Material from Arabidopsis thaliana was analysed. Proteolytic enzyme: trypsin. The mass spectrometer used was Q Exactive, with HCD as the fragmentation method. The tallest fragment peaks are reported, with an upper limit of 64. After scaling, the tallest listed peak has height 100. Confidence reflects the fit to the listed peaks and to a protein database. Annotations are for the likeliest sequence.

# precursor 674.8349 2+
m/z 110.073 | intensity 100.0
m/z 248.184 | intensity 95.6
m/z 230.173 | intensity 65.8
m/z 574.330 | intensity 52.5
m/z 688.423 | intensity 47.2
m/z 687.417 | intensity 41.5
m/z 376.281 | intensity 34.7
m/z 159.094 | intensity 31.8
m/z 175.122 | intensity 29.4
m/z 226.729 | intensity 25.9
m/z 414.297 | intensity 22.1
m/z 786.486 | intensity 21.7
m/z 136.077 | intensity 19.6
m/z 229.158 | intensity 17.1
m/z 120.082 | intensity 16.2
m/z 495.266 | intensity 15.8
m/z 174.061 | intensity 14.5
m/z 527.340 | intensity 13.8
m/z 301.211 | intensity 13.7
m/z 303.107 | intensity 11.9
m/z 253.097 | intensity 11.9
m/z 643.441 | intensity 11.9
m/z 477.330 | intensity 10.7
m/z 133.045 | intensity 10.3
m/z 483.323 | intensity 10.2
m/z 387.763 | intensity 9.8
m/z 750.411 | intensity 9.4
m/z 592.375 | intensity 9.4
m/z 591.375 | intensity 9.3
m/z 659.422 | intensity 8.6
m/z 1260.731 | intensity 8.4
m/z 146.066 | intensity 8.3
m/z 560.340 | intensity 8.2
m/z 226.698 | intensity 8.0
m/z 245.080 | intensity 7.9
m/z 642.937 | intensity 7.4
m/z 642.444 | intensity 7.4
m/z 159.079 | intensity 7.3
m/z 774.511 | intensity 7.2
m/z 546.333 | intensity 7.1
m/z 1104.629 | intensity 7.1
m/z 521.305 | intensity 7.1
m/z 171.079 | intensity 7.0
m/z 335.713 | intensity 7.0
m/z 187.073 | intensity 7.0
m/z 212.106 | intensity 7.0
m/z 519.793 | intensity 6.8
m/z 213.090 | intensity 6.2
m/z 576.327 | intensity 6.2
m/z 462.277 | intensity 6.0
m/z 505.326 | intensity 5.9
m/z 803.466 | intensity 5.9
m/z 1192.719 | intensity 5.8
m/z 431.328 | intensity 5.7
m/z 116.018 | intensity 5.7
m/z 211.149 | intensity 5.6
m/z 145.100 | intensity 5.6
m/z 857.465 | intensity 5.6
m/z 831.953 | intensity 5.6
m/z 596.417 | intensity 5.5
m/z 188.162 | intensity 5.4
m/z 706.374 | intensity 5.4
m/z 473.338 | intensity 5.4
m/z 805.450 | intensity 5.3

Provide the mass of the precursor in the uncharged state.
That works out to 1347.655 Da: (m/z − 1.00728) × 2.

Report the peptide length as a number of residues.
The peptide is 9 residues long.

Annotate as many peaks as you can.
| m/z | ion |
|---|---|
| 146.066 | a1 |
| 159.094 | immonium W |
| 174.061 | b1 |
| 230.173 | cleaved tag |
| 303.107 | b2 |
| 335.713 | y4-H2O++ |
| 376.281 | y1 |
| 477.330 | y2 |
| 495.266 | y6++ |
| 574.330 | y3-NH3 |
| 591.375 | y3 |
| 688.423 | y4 |
| 803.466 | y5 |

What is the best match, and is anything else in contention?
[+42.0106]-MEGWDPNTK[+229.1629]
Match confidence: 99%
Competing matches: none in contention

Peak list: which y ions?
y1, y2, y3, y4, y5 and y6.

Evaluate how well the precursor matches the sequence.
The error is +16.3 ppm relative to the theoretical m/z of 674.8239.

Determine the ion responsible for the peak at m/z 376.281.
The peak at m/z 376.281 is the ion y1, which here means the last residue (K), charge 1+.

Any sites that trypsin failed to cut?
Missed cleavages: none.